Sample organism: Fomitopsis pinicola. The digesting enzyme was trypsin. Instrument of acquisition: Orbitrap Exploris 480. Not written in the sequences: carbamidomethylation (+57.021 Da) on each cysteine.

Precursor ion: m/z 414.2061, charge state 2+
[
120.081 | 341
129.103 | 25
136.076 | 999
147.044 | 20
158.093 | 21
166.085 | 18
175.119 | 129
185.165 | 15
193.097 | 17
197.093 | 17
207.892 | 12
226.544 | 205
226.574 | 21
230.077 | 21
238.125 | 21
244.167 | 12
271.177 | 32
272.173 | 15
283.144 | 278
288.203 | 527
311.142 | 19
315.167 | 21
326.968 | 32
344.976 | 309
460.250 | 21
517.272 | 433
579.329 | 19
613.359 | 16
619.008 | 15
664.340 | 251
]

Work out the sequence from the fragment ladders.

The 2+ precursor at m/z 414.2061 corresponds to a neutral mass of 826.398 Da.

With water plus a proton (19.018) as the starting point, the y ladder from the C-terminus reads:
y1 175.119: +156.101 = R
y2 288.203: +113.084 = L/I
y4 460.250: +172.047 = tentatively D + G, order unknown
y5 517.272: +57.022 = G
y6 664.340: +147.068 = F
From: last y ion; to: whole peptide (MH+); difference: 163.06 = Y

Combined: YFG[172.047 Da]LR. These steps give only the mass of each gap. Each L may be isoleucine.

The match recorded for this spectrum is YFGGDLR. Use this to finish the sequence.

172.047 = GD (calculated 172.048)
Total: 826.397 Da calculated, 826.398 Da from the precursor.

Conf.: 0.99
Peak annotations: 120.081 = F immonium, 136.076 = Y immonium, 158.093 = y1-NH3, 175.119 = y1, 230.077 = int GGD, 271.177 = y2-NH3, 283.144 = a2, 288.203 = y2, 311.142 = b2, 460.250 = y4, 517.272 = y5, 664.340 = y6